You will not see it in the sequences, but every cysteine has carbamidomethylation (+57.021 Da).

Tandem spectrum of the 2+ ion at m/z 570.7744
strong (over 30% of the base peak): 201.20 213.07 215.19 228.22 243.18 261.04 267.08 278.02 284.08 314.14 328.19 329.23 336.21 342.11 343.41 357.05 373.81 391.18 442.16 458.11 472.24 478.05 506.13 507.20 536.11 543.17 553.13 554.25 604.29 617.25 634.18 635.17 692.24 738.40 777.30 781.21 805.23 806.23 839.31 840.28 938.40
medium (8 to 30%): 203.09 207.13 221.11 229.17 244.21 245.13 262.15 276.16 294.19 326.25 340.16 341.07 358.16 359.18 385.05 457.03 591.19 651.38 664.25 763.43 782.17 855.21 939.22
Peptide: (-17.03)-QTFFQDIMK, near certain
PTMs: cyclisation to pyroglutamate on the N-terminus
Molecular formula: C53H77N11O15S
Precursor mass error: +1.9 ppm
Matched intensity: 16%
Cleavages seen: 5 of 8
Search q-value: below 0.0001
Protein match: Bacitracin export ATP-binding protein BceA (bceA, O34697)
Neutral mass: 1139.534 Da
Fragment annotation: 634.18 = y5, 781.21 = y6, 506.13 = y4, 391.18 = y3 or y6++, 278.02 = y2, 213.07 = b2, 782.17 = y6 M+1

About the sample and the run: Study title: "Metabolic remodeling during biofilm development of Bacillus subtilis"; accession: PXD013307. This sample is of Bacillus subtilis subsp. subtilis NCIB 3610 = ATCC 6051 = DSM 10 origin. The sample: strain: NCIB 3610; material: pellicle biofilm cells; time: 28 h. enzyme=trypsin. MS/MS fragmentation: HCD. Expect fragment mass errors of up to 0.5 m/z.